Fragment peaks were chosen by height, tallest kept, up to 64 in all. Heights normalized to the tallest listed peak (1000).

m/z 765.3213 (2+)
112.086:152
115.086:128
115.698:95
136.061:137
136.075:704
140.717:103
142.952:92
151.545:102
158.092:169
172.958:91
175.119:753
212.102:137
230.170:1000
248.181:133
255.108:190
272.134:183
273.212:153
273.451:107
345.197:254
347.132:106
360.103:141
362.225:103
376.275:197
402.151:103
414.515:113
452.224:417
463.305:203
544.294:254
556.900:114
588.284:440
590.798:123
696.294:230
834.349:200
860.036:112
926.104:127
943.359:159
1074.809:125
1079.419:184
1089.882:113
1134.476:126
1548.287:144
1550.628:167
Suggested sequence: [TMT6plex]-DQDMDEDYNR
Probability correct: 0.98
PTMs: a TMT 6/10/11-plex tag on the N-terminus; Molecular formula: C58[13C]4H93N16[15N]O26S; Bonds covered: 5 of 9; Protein match: YLP motif-containing protein 1 (YLPM1, P49750); Taxon: Homo sapiens; Precursor neutral mass: 1528.628 Da; Order not shown by the fragments: Q2-D3, M4-D5, E6-D7, Y8-N9
Explained peaks:
112.09 → imm. R-NH3
136.08 → imm. Y
158.09 → y(1)-NH3
175.12 → y(1)
230.17 → intact tag
272.13 → y(2)-NH3
345.20 → b(1)
360.10 → internal DED
452.22 → y(3)
588.28 → b(3)
696.29 → y(5)
834.35 → b(5)

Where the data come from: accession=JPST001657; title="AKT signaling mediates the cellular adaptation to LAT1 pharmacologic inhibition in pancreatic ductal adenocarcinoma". The sample analysed here came from Homo sapiens. The sample: strain: MIA PaCa-2; material: cells. Digestion was done with trypsin. Note that the instrument was Q Exactive.